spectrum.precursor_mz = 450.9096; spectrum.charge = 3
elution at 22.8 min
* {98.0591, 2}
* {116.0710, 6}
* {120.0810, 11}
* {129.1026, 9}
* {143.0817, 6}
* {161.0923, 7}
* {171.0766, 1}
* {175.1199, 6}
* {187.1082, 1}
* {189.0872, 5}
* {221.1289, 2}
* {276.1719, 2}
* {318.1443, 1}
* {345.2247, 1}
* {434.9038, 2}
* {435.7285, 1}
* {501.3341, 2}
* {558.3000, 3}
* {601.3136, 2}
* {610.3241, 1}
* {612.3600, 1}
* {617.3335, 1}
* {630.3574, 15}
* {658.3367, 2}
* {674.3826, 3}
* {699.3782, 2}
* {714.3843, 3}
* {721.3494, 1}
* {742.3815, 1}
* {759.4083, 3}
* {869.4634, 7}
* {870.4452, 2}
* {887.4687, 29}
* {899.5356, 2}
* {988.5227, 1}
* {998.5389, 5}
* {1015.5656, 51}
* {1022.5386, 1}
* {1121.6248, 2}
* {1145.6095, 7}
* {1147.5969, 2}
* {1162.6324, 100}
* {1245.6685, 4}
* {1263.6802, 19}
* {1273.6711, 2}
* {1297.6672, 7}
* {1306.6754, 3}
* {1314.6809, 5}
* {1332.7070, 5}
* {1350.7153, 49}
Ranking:
1. STFKQEERAVR - very strong
Formula: C57H95N19O19
Calculated mass: 1349.7052 Da
Error: +1.3 ppm
Explained intensity: 77%
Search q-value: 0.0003
From protein: SREBP regulating gene protein (SPRING1, Q9H741)
Position in protein: 33-43
Measured neutral mass: 1349.707 Da
Ion assignments: 1162.6324 (y9), 1015.5656 (y8), 1350.7153 (precursor), 887.4687 (y7), 1263.6802 (y10), 120.0810 (F immonium), 1145.6095 (y9-NH3), 161.0923 (a2), 869.4634 (y7-H2O), 175.1199 (y1), 998.5389 (y8-NH3), 189.0872 (b2), 1245.6685 (y10-H2O), 759.4083 (y6), 276.1719 (int(FK)), 870.4452 (y7-NH3), 171.0766 (b2-H2O), 345.2247 (y3), 612.3600 (y5-H2O), 742.3815 (y6-NH3), 435.7285 (y7-NH3²⁺), 721.3494 (b6), 318.1443 (b3-H2O)

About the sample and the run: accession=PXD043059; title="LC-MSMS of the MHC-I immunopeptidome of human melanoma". Sample source (organism): Homo sapiens. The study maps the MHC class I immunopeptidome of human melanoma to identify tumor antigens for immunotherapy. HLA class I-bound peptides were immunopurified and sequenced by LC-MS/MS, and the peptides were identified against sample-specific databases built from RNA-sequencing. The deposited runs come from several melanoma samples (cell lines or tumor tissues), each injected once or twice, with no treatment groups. Experimental condition: extract: MHC class I immunoprecipitated peptides. A protease was not used on the sample before the peptides were measured. Spectra were acquired on orbitrap.